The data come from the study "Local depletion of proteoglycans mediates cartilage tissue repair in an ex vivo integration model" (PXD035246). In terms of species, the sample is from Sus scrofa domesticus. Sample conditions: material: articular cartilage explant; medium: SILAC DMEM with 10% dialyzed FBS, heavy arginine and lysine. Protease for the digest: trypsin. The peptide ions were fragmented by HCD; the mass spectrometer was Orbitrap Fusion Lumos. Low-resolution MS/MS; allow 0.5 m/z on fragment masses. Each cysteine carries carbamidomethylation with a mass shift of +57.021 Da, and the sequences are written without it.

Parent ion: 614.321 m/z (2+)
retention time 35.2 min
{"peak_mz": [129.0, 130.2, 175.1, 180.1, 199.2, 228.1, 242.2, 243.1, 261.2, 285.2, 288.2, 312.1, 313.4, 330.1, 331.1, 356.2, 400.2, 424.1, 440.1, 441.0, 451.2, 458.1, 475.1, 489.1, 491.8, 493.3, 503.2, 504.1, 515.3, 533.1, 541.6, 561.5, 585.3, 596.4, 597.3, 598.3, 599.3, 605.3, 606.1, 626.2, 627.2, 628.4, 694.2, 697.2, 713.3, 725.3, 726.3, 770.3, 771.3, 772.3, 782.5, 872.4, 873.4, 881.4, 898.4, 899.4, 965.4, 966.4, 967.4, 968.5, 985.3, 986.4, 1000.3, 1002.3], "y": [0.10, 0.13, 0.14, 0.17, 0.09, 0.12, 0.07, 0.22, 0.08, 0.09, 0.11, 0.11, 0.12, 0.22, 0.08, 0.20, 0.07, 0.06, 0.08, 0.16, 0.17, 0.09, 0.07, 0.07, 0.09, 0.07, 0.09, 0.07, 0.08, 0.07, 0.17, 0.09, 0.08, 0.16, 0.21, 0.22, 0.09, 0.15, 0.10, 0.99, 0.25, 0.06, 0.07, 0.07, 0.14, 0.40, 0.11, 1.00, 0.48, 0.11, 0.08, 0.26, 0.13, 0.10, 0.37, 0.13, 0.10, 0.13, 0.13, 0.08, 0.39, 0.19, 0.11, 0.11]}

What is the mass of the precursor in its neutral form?
1226.627 Da, i.e. (m/z − 1.00728) × 2.

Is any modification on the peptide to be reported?
Yes, the peptide is modified: a heavy SILAC label on R11.

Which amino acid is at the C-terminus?
Arginine, R.

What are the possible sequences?
LNQFVPEAGSR(+10), probability 99%

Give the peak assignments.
{"b2": 228.1, "y3-NH3": 312.1, "b3": 356.2, "y4": 400.2, "a4": 475.1, "b4": 503.2, "b5-NH3": 585.3, "precursor-H2O²⁺": 605.3, "y6": 626.2, "y6 13C": 627.2, "y7": 725.3, "y7 13C": 726.3, "y8": 872.4, "y8 13C": 873.4, "b8-H2O": 881.4, "y9": 1000.3}

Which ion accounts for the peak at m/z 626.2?
The annotation at m/z 626.2 is y6, which stands for the last 6 residues (PEAGSR), charge 1+.

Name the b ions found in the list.
b2, b3 and b4.